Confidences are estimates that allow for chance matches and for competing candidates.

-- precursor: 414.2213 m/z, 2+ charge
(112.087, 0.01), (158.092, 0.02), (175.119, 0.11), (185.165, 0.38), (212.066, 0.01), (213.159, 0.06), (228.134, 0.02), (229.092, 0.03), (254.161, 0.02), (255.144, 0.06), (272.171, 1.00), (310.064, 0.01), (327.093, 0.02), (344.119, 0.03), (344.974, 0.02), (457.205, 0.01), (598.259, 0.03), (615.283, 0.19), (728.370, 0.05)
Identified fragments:
m/z 272.171: y2
m/z 185.165: a2
m/z 615.283: y5
m/z 175.119: y1
m/z 213.159: b2
m/z 255.144: y2-NH3
m/z 728.370: y6
m/z 344.119: NND internal
m/z 598.259: y5-NH3
m/z 229.092: NN internal
m/z 254.161: y2-H2O
m/z 158.092: y1-NH3
m/z 228.134: IN internal
m/z 112.087: immonium R-NH3
m/z 457.205: INND internal
Interpretation: VINNDPR (0.98)
Calculated monoisotopic mass: 826.4297 Da; Mass error: -2.0 ppm; Neutral mass: 826.428 Da; Order taken from the database: N3-D5

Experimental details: Peptides were generated by digestion with trypsin. These are HCD spectra acquired on Q Exactive.